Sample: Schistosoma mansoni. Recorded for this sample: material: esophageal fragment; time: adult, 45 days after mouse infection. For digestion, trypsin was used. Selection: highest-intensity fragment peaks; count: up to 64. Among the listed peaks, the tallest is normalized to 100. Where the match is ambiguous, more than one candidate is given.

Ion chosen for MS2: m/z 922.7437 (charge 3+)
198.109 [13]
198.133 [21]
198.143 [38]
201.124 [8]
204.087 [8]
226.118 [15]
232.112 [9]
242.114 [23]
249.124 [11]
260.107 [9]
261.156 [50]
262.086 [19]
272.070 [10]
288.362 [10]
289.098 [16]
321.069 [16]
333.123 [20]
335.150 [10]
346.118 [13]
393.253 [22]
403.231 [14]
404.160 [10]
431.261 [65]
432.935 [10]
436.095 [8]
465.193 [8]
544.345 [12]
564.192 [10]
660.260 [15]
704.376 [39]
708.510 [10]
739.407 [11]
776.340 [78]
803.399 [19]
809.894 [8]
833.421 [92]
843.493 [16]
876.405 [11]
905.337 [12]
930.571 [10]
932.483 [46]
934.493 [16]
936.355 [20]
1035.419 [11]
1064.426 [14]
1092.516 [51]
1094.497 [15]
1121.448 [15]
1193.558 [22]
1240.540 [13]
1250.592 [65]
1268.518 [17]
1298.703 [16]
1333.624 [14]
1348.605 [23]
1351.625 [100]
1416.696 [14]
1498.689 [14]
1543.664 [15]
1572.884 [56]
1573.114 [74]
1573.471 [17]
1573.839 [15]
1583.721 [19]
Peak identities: 232.112 (internal VC[+57.0215]-CO); 249.124 (internal FT); 260.107 (internal VC[+57.0215]); 261.156 (y(2)); 262.086 (internal TC[+57.0215]); 289.098 (internal C[+57.0215]Q); 321.069 (b(2)); 346.118 (internal C[+57.0215]QG); 404.160 (internal C[+57.0215]DK); 431.261 (y(4)); 436.095 (b(3)); 544.345 (y(5)); 564.192 (b(4)); 704.376 (y(6)); 776.340 (b(6)); 833.421 (y(7)); 932.483 (y(8)); 1064.426 (b(8)); 1092.516 (y(9)); 1121.448 (b(9)); 1193.558 (y(10)); 1250.592 (y(11)); 1268.518 (b(10)); 1333.624 (y(12)-H2O); 1351.625 (y(12)); 1498.689 (y(13))
ID: C[+57.0215]C[+57.0215]DKLVC[+57.0215]QGFFTGTC[+57.0215]VEC[+57.0215]LGINK (confidence 0.99)
Precursor error: -0.4 ppm
Share of listed intensity explained: 55%
Bond coverage: 17 of 22
Protein's organism: Schistosoma mansoni
Neutral mass: 2765.209 Da